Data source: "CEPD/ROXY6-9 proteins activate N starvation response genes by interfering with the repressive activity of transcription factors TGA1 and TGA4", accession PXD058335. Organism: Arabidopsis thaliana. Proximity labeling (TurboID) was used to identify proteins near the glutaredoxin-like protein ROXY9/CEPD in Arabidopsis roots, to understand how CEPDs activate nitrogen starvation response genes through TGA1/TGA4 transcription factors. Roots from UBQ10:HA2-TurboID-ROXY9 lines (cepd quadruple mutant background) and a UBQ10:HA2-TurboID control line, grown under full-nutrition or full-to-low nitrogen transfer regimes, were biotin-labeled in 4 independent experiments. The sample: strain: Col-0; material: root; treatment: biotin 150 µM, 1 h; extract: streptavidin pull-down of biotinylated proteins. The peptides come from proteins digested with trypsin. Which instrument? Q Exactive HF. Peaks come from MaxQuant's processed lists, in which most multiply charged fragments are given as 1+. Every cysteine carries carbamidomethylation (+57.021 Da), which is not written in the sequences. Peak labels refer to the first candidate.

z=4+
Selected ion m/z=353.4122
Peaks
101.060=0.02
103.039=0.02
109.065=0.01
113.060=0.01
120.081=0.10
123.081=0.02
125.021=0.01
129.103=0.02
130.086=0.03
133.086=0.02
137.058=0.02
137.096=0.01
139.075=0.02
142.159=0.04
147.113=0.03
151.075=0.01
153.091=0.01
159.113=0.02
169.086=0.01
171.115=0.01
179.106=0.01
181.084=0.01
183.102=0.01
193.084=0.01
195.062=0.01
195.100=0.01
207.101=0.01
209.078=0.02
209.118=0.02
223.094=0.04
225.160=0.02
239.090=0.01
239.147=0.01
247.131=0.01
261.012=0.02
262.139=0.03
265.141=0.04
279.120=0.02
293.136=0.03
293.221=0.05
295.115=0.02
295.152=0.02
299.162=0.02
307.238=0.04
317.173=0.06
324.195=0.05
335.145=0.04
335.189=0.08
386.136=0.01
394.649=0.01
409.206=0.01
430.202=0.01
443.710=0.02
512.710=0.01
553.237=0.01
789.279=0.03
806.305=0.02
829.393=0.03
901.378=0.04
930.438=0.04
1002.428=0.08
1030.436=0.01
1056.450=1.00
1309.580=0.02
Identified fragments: [(147.113, "y1 +K"), (262.139, "y2 +D"), (409.206, "y3 +F"), (806.305, "y6 +PFD[Cation:Ca]"), (512.710, "y8++ +AF"), (1309.580, "y11 +SVV"), (1002.428, "b9"), (129.103, "y1-H2O"), (130.086, "y1-NH3"), (789.279, "y6-NH3"), (394.649, "y6-H2O++"), (553.237, "y9-H2O++"), (120.081, "imm. F")]
Best candidate: TSVVAFPFDFDK with a calcium ion in place of two protons (+37.947 Da); the site is not settled
P(correct): 0.40
Neutral mass: 1409.620 Da